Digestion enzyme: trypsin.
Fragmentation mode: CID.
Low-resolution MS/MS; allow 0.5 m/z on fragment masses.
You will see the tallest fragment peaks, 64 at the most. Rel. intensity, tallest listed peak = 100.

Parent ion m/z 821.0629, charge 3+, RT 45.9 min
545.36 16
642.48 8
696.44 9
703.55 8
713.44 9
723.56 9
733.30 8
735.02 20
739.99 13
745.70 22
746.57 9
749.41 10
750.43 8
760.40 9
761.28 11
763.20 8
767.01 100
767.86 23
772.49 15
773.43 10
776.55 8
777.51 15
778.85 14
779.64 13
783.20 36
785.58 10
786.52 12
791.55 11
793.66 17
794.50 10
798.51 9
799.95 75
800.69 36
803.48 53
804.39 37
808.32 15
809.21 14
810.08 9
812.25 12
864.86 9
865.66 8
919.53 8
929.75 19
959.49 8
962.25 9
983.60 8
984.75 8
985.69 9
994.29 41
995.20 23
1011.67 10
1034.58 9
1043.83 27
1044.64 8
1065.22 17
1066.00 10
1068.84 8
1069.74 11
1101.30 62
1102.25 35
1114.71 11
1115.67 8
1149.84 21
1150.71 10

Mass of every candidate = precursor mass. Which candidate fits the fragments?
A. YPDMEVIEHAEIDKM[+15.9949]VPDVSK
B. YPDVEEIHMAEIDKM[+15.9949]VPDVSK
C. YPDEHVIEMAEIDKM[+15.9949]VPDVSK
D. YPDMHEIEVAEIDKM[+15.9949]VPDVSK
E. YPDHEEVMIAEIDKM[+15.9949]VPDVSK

Answer: B (YPDVEEIHMAEIDKM[+15.9949]VPDVSK). Series b and y, matched ions: 10 for A, 16 for B, 13 for C, 11 for D and 10 for E.

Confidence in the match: probable, 95%
Peak annotations:
| m/z | ion |
|---|---|
| 545.36 | y5 |
| 733.30 | b6 |
| 739.99 | y13^2 |
| 767.01 | y20^3 |
| 791.55 | y7 |
| 808.32 | y14^2 |
| 864.86 | y15^2 |
| 919.53 | y8 |
| 929.75 | y16^2 |
| 994.29 | y17^2 |
| 1034.58 | y9 |
| 1043.83 | y18^2 |
| 1065.22 | b18^2 |
| 1101.30 | y19^2 |
| 1149.84 | y20^2 |